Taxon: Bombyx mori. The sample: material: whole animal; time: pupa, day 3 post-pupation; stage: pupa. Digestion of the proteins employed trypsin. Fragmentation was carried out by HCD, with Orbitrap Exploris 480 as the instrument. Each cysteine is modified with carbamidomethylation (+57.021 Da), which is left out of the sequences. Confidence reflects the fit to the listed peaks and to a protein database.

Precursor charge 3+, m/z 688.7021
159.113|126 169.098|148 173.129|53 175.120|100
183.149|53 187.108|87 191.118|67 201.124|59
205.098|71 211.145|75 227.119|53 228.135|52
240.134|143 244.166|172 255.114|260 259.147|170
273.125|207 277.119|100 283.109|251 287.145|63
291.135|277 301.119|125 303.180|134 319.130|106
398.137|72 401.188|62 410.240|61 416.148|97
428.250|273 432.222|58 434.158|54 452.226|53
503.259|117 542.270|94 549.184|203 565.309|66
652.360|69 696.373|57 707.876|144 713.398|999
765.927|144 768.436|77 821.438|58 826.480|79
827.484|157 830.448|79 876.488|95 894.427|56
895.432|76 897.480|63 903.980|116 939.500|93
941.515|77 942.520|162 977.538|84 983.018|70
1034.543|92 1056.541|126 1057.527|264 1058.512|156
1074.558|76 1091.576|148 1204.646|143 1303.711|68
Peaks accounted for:
* 542.270 = y6
* 768.436 = y8 +LL
* 897.480 = y9 +E
* 1034.543 = y10 +H
* 1204.646 = y12 +GL
* 1303.711 = y13 +V
* 652.360 = y13++
* 765.927 = y15++ +VQ
* 830.448 = y16++ +E
* 903.980 = y17++ +F
* 939.500 = y18++ +A
* 983.018 = y19++ +S
* 187.108 = b2 +VS
* 565.309 = y11-H2O++
* 707.876 = y14-NH3++
* 821.438 = y16-H2O++
* 169.098 = b2-H2O
* 240.134 = b3-H2O
* 696.373 = b13-H2O++
* 159.113 = a2
Best match: VSAFEVQVGLHELLGHGSGK - 0.99
Matched intensity: 24%; Bond coverage: 11 of 19; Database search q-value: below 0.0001; Precursor neutral mass: 2063.084 Da; Order not fixed by the main ion series: V6-Q7, G9-L10, G15-K20